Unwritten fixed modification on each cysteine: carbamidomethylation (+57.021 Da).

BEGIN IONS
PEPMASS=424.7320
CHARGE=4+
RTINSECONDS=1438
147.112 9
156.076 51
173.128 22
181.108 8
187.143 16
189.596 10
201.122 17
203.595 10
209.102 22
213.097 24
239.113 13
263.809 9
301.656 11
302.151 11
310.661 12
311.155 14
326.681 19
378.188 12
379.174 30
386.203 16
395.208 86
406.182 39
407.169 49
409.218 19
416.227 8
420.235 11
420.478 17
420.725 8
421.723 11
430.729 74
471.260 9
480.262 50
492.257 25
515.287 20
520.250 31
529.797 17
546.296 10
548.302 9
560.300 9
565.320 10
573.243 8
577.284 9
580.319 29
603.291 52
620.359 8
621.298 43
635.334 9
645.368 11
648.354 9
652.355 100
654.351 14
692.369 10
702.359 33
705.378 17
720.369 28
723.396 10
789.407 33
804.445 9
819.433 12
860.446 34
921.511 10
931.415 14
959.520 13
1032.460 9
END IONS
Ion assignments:
y1 156.08
TV-CO internal 173.13
AH-CO internal 181.11
TV internal 201.12
b4-H2O(2+) 203.60
AH internal 209.10
y2 213.10
TH internal 239.11
y7(3+) 263.81
b6-H2O(2+) 310.66
b6-NH3(2+) 311.16
y6(2+) 326.68
y7-H2O(2+) 386.20
y7(2+) 395.21
b4-H2O 406.18
b4-NH3 407.17
y4 409.22
precursor-H2O(4+) 420.24
precursor-NH3(4+) 420.48
precursor-NH3(4+)+i 420.73
y8-H2O(2+) 421.72
y8(2+) 430.73
y9-H2O(2+) 471.26
y9(2+) 480.26
b5-NH3 520.25
y10(2+) 529.80
y5-NH3 548.30
y5 565.32
y11(2+) 580.32
b6-NH3 621.30
y6-NH3 635.33
y6 652.36
y13(2+) 705.38
b7-NH3 720.37
y7 789.41
b8-NH3 819.43
y8 860.45
y9 959.52
Best match: QGTHITVVAHSRPVGH (confidence 99%)
Chemical formula: C73H118N26O21
Calculated mass: 1694.8965 Da
Precursor error: +1.4 ppm
Intensity explained: 73%
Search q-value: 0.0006
From protein: Pyruvate dehydrogenase E1 component subunit beta, mitochondrial (Pdhb, Q9D051)
Location: 233-248
Taxon: Mus musculus
Stretches of unproven order: Q1-T3, H4-I5, P13-V14

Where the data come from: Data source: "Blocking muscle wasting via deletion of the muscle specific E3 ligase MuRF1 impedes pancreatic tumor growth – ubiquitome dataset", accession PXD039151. Sample from Mus musculus. Experimental condition: material: tibialis anterior muscle (pooled); extract: diGly (K-ε-GG) ubiquitin remnant peptide enrichment. The protease here was trypsin. Data were collected with HCD fragmentation on Orbitrap Fusion Lumos.